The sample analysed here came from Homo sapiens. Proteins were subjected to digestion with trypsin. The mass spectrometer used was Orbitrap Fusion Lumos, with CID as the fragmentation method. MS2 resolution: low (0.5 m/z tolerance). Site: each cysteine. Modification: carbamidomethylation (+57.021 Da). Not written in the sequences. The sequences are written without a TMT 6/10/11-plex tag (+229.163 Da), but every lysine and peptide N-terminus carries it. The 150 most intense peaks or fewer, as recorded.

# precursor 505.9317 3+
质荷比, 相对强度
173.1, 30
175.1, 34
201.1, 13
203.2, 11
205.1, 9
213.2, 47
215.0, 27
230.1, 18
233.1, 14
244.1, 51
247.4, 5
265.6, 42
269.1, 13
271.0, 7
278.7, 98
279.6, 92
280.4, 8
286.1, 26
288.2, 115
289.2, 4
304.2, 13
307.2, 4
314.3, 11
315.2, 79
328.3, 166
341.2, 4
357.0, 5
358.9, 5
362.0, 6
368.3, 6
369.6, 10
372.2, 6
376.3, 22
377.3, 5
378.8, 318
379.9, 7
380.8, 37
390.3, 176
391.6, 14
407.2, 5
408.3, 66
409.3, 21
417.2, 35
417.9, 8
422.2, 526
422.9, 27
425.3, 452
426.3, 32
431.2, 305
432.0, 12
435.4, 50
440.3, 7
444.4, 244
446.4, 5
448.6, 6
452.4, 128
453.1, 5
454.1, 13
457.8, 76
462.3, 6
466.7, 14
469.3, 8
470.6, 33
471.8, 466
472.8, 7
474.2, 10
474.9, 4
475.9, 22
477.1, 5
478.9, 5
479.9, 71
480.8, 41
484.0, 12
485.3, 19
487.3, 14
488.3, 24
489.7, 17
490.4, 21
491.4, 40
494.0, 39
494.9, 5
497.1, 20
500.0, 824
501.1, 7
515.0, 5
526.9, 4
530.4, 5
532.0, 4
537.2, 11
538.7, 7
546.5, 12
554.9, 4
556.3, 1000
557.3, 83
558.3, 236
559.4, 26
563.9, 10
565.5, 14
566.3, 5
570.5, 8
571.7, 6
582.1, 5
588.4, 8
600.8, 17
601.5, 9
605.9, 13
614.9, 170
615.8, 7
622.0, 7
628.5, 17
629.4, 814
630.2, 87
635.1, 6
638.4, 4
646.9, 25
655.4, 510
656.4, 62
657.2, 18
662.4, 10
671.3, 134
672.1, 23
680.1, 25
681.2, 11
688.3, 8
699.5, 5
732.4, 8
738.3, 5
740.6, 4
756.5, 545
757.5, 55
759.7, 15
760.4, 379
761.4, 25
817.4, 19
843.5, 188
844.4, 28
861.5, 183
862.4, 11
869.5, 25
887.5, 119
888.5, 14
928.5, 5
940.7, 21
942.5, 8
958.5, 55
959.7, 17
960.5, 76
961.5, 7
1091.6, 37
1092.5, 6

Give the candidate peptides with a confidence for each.
CPAAMTVMHLR 99%

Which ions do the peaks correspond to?
175.1: y1; 213.2: y3^2; 278.7: y4^2; 288.2: y2; 328.3: y5^2; 378.8: y6^2; 380.8: b5^2; 390.3: b1; 408.3: y3-NH3; 409.3: y3-NH3+i; 422.2: b6-H2O^2; 425.3: y3; 426.3: y3+i; 431.2: b6^2; 444.4: y7^2; 471.8: b7-H2O^2; 479.9: y8^2; 500.0: p-H2O^3; 556.3: y4; 557.3: y4+i; 558.3: b3; 559.4: b3+i; 614.9: b9^2; 629.4: b4; 630.2: b4+i; 655.4: y5; 656.4: y5+i; 671.3: b10^2; 756.5: y6; 757.5: y6+i; 760.4: b5; 761.4: b5+i; 843.5: b6-H2O; 844.4: b6-H2O+i; 861.5: b6; 862.4: b6+i; 869.5: y7-H2O; 887.5: y7; 888.5: y7+i; 958.5: y8; 960.5: b7; 961.5: b7+i; 1091.6: b8; 1092.5: b8+i